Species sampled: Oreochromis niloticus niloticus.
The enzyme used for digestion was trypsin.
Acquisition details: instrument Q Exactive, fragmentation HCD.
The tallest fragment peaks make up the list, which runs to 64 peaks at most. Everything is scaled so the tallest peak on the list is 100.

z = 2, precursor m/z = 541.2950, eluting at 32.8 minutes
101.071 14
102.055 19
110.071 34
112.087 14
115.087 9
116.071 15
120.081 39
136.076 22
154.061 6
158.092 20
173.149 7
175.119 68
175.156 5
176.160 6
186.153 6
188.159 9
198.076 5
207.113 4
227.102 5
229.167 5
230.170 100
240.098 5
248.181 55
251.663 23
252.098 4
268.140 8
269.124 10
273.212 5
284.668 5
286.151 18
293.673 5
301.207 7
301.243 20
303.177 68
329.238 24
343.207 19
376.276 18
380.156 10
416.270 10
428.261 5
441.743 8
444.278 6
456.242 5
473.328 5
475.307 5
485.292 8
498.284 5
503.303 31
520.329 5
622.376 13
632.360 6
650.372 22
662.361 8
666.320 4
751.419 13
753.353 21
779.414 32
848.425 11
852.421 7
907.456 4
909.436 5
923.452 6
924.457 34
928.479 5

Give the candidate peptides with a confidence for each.
[+229.1629]-VSSFEQR (confident, 99%)

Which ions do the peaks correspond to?
ion	m/z
intact tag	230.170
y1	175.119
y2	303.177
imm. F	120.081
b5	779.414
b3	503.303
b1	329.238
b4	650.372
y6	753.353
y1-NH3	158.092
a1	301.243
imm. E	102.055
y2-NH3	286.151
imm. R-NH3	112.087
imm. Q	101.071
a4	622.376
a5	751.419
b2	416.270
b3-H2O	485.292
b4-H2O	632.360
a3	475.307
y5	666.320

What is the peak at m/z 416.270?
The peak at m/z 416.270 is the ion b2, which here means the first 2 residues (VS), charge 1+.

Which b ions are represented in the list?
b1, b2, b3, b4 and b5.